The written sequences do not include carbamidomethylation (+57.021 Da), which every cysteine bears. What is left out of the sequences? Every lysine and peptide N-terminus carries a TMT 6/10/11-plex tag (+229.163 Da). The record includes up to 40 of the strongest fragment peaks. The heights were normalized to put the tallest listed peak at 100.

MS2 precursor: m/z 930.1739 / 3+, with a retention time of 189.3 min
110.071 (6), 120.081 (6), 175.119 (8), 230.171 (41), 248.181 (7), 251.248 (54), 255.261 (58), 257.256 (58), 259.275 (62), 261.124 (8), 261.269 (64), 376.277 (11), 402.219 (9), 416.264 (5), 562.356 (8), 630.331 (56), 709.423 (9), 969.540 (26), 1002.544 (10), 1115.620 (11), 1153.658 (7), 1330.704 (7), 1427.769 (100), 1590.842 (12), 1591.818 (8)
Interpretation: GDLDPNKYPSQILCLAEQIR
Posterior probability: 90%
PTMs: only the fixed ones; Molecular formula: C117[13C]8H204N30[15N]2O37S; Precursor mass error: +0.1 ppm; Intensity explained: 40%; Backbone bonds with an ion: 9 of 19; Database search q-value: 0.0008; Measured neutral mass: 2787.500 Da
Fragment ions:
175.12 → y1
230.17 → whole tag
402.22 → b2
416.26 → y3
630.33 → b4
1002.54 → y8
1115.62 → y9
1330.70 → y11
1427.77 → y12
1590.84 → y13

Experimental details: Biological source: Mytilus galloprovincialis. Conditions of this sample: run type: fraction series; material: gills; mixed conditions: control, solvent control (acetone) and TDCPP 10 µg/L at 7 and 28 days; extract: high pH reversed-phase peptide fraction; fraction: fraction 6. The sample was digested using trypsin. Which instrument? LTQ Orbitrap Elite.